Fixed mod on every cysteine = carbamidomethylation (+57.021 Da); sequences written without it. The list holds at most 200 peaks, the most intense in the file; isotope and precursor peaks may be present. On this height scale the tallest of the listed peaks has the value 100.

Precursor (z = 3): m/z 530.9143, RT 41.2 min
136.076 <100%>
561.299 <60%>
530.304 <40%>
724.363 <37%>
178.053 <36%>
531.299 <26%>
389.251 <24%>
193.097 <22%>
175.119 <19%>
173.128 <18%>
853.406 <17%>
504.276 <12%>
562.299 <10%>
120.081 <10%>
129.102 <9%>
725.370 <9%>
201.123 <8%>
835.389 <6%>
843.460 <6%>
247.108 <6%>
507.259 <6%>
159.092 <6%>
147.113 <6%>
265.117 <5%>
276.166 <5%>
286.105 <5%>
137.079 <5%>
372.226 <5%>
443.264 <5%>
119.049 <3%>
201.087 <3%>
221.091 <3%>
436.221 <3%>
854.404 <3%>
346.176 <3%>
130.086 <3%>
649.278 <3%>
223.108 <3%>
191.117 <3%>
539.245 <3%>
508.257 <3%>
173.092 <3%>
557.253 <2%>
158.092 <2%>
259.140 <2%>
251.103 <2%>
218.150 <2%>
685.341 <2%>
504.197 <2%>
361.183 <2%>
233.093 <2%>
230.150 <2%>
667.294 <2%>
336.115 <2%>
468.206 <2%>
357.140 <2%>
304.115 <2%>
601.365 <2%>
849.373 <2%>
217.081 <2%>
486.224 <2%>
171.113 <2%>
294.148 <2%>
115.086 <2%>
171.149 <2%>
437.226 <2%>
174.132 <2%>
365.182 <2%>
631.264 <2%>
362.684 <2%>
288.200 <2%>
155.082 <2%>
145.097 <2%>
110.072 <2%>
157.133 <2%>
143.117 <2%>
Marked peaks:
m/z 175.119: y1 +R
m/z 276.166: y2 +T
m/z 389.251: y3 +L
m/z 504.276: y4 +D
m/z 561.299: y5 +G
m/z 724.363: y6 +Y
m/z 362.684: y6^2
m/z 853.406: y7 +E
m/z 251.103: b2 +YS
m/z 667.294: b6
m/z 158.092: y1-17
m/z 259.140: y2-17
m/z 372.226: y3-17
m/z 835.389: y7-18
m/z 233.093: b2-18
m/z 346.176: b3-18
m/z 649.278: b6-18
m/z 223.108: a2
m/z 145.097: TA-28 internal
m/z 155.082: TA-18 internal
m/z 173.092: TA internal
m/z 173.128: SI-28 internal
m/z 193.097: YG-28 internal
m/z 201.087: AE internal
m/z 201.123: SI internal
m/z 217.081: DT internal
m/z 221.091: YG internal
m/z 286.105: SDT-18 internal
m/z 304.115: SDT internal
m/z 136.076: Y immonium
m/z 137.079: Y immonium 13C
m/z 174.132: SI-28 internal 13C
m/z 562.299: y5 13C
m/z 725.370: y6 13C
m/z 854.404: y7 13C
Sequence: YSISDTAEYGDLTR (0.99)
Formula: C68H103N17O27 | Calculated mass: 1589.7209 Da | Precursor error: +0.1 ppm | Share of listed intensity explained: 65% | Cleavages seen: 9 of 13 | Taxon: Amycolatopsis mediterranei | Order not fixed by the main ion series: Y1-S2, I3-T6

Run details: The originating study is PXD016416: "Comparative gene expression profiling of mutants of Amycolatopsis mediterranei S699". The sample was sourced from Amycolatopsis mediterranei S699. Recorded for this sample: material: cells. Digestion was done with trypsin. Instrument: Q Exactive.